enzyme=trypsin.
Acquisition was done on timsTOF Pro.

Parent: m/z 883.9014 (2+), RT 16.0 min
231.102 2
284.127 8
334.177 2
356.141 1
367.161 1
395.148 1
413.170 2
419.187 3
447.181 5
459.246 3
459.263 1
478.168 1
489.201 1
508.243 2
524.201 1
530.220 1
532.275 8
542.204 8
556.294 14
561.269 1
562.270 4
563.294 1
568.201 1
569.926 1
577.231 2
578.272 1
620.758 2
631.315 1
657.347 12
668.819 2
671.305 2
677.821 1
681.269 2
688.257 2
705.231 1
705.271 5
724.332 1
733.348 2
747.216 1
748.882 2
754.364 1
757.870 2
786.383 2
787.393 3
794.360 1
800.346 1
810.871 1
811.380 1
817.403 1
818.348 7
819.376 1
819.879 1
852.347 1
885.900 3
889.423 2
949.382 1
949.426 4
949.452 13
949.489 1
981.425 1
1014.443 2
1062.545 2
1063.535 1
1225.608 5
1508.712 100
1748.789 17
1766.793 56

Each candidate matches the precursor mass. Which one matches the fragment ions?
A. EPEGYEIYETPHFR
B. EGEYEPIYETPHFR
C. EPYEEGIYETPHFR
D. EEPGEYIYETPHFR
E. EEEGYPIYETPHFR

D, EEPGEYIYETPHFR. Matches among the b and y ions: 13 for A, 10 for B, 10 for C, 16 for D and 11 for E.

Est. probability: 0.99
Explained peaks:
y3	459.246
y4	556.294
y5	657.347
y6	786.383
y7	949.452
y8	1062.545
y9	1225.608
y10++	677.821
y12	1508.712
y13++	819.376
b3	356.141
b4	413.170
b5	542.204
b6	705.271
b7	818.348
b8	981.425
y10-H2O++	668.819
y13-NH3++	810.871
b4-H2O	395.148
b5-H2O	524.201
b7-H2O	800.346
a2	231.102
prec	1766.793
y13-NH3++ iso1	811.380
y13++ iso1	819.879